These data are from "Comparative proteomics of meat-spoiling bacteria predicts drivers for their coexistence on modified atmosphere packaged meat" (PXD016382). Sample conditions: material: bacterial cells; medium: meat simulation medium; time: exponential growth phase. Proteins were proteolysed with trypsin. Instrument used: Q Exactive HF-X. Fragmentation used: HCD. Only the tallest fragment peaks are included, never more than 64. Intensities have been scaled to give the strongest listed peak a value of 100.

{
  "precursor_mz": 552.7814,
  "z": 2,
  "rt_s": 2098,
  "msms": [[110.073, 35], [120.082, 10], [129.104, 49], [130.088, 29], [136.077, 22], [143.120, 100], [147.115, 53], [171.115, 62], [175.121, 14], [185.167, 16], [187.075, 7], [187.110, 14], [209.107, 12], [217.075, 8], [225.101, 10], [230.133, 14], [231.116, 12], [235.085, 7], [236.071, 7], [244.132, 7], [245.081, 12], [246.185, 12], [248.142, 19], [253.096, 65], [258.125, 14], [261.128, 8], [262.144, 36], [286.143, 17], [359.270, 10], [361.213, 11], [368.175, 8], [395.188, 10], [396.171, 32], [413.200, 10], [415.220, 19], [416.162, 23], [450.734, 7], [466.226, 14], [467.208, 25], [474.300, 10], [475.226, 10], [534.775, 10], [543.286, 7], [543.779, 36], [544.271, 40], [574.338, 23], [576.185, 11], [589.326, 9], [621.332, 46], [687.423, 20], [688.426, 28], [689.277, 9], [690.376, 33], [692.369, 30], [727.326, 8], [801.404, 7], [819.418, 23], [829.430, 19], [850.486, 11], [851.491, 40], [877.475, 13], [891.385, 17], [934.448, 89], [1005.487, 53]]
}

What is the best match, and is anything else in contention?
VADETDDLVK, probability 99%

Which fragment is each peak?
129.104 = y1-H2O, 130.088 = y1-NH3, 143.120 = a2, 147.115 = y1, 171.115 = b2, 187.075 = int AD, 245.081 = int DE, 246.185 = y2, 286.143 = b3, 359.270 = y3, 474.300 = y4, 543.779 = parent-H2O^2, 544.271 = parent-NH3^2, 589.326 = y5, 690.376 = y6, 801.404 = y7-H2O, 819.418 = y7, 934.448 = y8, 1005.487 = y9
Likely also present: DHYIGATIGR (2+, m/z 551.79): 175.121 = y1, 253.096 = b2, 416.162 = b3, 574.338 = y6, 687.423 = y7, 850.486 = y8